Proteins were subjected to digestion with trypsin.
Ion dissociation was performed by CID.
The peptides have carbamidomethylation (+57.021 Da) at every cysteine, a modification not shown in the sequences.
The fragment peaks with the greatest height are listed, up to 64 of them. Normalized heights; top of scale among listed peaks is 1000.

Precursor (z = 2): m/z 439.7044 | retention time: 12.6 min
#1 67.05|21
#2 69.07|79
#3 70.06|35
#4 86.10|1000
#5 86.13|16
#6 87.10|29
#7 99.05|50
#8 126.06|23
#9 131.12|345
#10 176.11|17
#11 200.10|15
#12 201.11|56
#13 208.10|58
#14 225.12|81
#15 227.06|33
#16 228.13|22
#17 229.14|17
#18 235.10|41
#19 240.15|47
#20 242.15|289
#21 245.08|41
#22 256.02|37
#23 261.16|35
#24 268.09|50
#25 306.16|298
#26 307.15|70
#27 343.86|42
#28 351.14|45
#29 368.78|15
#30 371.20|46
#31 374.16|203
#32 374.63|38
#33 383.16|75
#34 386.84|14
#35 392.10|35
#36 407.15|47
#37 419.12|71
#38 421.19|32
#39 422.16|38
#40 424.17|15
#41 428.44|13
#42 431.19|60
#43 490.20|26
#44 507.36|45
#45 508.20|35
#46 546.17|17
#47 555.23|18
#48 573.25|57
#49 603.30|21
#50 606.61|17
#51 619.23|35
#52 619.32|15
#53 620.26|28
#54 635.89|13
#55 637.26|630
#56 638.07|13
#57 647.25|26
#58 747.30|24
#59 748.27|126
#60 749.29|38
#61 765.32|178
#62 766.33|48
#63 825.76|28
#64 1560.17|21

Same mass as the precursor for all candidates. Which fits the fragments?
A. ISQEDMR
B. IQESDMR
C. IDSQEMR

Answer: B
In terms of matched b and y ions, the counts are 5 for A, 8 for B and 4 for C.

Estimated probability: 0.95
Peak annotations:
86.10  imm(L/I)
225.12  b2-NH3
242.15  b2
306.16  y2
371.20  b3
374.16  y6-H2O++
383.16  y6++
421.19  y3
431.19  parent-NH3++
490.20  y4-H2O
573.25  b5
637.26  y5
747.30  y6-H2O
765.32  y6